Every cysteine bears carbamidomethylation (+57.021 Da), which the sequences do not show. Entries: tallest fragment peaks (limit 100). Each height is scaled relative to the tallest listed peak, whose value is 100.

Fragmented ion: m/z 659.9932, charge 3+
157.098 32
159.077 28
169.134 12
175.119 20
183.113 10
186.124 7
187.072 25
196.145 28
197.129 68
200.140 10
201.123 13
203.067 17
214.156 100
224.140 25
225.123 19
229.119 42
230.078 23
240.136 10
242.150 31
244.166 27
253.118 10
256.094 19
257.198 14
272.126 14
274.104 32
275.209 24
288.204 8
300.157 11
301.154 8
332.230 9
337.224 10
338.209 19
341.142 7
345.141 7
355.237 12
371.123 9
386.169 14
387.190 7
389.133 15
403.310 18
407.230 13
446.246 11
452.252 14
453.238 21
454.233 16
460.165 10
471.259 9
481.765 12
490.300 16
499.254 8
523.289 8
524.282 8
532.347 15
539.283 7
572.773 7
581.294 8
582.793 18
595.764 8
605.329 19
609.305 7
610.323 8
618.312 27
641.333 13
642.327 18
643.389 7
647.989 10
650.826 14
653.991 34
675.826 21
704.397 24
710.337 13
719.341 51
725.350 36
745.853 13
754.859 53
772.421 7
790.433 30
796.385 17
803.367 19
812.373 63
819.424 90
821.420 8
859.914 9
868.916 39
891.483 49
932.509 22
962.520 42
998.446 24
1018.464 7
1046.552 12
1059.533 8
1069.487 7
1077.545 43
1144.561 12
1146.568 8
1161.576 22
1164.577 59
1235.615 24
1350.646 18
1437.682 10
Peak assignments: 275.21 = y2, 532.35 = y4, 790.43 = y6, 891.48 = y7, 446.25 = y7^2, 962.52 = y8, 481.77 = y8^2, 1077.55 = y9, 1164.58 = y10, 582.79 = y10^2, 1235.62 = y11, 618.31 = y11^2, 1350.65 = y12, 675.83 = y12^2, 1437.68 = y13, 719.34 = y13^2, 754.86 = y14^2, 812.37 = y15^2, 868.92 = y16^2, 242.15 = b2, 355.24 = b3, 257.20 = y2-H2O, 772.42 = y6-H2O, 1059.53 = y9-H2O, 1146.57 = y10-H2O, 609.31 = y11-H2O^2, 710.34 = y13-H2O^2, 745.85 = y14-H2O^2, 803.37 = y15-H2O^2, 859.91 = y16-H2O^2, 224.14 = b2-H2O, 225.12 = b2-NH3, 337.22 = b3-H2O, 338.21 = b3-NH3, 452.25 = b4-H2O, 453.24 = b4-NH3, 523.29 = b5-H2O, 610.32 = b6-H2O, 725.35 = b7-H2O, 796.39 = b8-H2O, 998.45 = b10-H2O, 1069.49 = b11-H2O, 214.16 = a2, 653.99 = precursor-H2O^3, 159.08 = internal-AS, 187.07 = internal-DA, 201.12 = internal-LD-CO, 203.07 = internal-SD, 229.12 = internal-LD, 256.09 = internal-DAS-H2O, 274.10 = internal-DAS, 300.16 = internal-LDA, 345.14 = internal-ASDA, 387.19 = internal-EEK, 389.13 = internal-DASD
Sequence: QLLDASDASDATEEEKKK, 0.99
Monoisotopic mass: 1976.9538 Da
Precursor error: +2.0 ppm
Matched intensity: 64%
Bond coverage: 13 of 17
Measured neutral mass: 1976.958 Da

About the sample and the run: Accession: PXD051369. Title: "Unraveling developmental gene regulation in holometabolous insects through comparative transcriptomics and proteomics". The specimen is from Bombyx mori. Experimental condition: material: whole animal; time: pupa, day 3 post-pupation; stage: pupa. The peptides result from digestion with trypsin. Acquisition: HCD on Orbitrap Exploris 480.